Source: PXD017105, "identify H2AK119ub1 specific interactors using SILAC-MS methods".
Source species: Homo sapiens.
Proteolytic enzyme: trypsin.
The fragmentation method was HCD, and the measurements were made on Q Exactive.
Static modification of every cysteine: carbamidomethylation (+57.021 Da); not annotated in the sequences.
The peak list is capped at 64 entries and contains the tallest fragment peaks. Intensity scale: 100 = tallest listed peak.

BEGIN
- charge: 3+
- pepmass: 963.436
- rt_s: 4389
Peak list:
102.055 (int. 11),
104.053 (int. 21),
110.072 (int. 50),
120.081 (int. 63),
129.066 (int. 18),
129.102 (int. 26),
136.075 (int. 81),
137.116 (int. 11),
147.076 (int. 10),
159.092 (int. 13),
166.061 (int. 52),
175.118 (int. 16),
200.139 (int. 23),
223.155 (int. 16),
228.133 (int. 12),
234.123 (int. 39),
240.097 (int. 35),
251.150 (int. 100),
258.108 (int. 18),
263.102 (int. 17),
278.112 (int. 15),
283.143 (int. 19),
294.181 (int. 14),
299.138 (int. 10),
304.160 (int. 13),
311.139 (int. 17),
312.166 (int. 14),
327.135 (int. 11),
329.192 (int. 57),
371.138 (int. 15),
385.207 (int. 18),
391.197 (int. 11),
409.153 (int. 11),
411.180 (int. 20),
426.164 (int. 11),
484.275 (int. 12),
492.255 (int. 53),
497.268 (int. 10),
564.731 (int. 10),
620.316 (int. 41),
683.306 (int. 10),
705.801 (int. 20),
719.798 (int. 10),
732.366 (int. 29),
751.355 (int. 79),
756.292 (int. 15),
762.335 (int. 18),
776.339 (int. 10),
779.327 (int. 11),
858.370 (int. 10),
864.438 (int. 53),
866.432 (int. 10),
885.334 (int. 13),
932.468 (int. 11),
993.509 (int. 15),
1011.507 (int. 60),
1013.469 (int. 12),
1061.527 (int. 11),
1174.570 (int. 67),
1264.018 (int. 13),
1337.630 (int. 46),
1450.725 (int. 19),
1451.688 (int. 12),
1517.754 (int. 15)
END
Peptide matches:
1) IHCETDEKDFYLYYFLMQYPGR - confident, 99%
Molecular formula: C134H186N30O38S2; Bond coverage: 15 of 21; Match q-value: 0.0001; Source protein: ATP-dependent RNA helicase DDX24 (DDX24, Q9GZR7); Protein positions: 568-589; Measured neutral mass: 2887.286 Da
Annotation: 175.118 -> y1, 329.192 -> y3, 492.255 -> y4, 620.316 -> y5, 751.355 -> y6, 864.438 -> y7, 1011.507 -> y8, 1174.570 -> y9, 1337.630 -> y10, 1450.725 -> y11, 251.150 -> b2, 411.180 -> b3, 756.292 -> b6, 885.334 -> b7, 564.731 -> b9++, 719.798 -> b11++, 776.339 -> b12++, 312.166 -> y3-NH3, 223.155 -> a2, 263.102 -> internal-DF, 283.143 -> internal-FY-CO, 299.138 -> internal-YY-CO, 311.139 -> internal-FY, 327.135 -> internal-YY, 391.197 -> internal-KDF, 426.164 -> internal-DFY, 102.055 -> imm(E), 104.053 -> imm(M), 110.072 -> imm(H), 120.081 -> imm(F), 136.075 -> imm(Y)